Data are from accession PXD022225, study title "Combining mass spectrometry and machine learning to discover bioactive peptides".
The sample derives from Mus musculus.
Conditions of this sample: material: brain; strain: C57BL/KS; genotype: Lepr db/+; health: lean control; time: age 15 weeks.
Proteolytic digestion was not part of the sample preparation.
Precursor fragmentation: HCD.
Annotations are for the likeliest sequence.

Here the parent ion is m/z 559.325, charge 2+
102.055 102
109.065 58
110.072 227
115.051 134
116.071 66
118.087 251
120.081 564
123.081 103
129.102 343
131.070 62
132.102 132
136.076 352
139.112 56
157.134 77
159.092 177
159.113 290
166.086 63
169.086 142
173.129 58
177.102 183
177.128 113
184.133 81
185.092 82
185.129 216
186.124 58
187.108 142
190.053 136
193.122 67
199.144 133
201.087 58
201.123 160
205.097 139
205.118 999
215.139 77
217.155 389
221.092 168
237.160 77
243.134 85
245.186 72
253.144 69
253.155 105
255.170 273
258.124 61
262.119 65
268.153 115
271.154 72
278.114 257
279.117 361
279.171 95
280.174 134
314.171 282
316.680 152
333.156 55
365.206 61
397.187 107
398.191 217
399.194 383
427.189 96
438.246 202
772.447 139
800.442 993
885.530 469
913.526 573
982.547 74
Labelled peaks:
* 118.087 = y1 +V
* 205.118 = y2 +S
* 185.092 = b2 +(+42.01)-AA
* 438.246 = b4 +PR
* 268.153 = b5^2+ +P
* 316.680 = b6^2+ +P
* 365.206 = b7^2+ +P
* 800.442 = b8 +A
* 913.526 = b9 +I
* 187.108 = y2-H2O
* 982.547 = b10-H2O
* 772.447 = a8
* 885.530 = a9
Suggested sequence: (+42.01)-AAPRPPPAISV
Match confidence: 99%
Lower-ranked matches: nothing close
Formula: C51H84N14O14; Monoisotopic mass: 1116.6291 Da; Matched intensity: 35%; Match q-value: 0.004; From protein: Zyxin (Zyx, Q62523); Position in protein: 2-12; Taxon: Mus musculus; Residues whose order the peaks leave open: A1-A2, P3-R4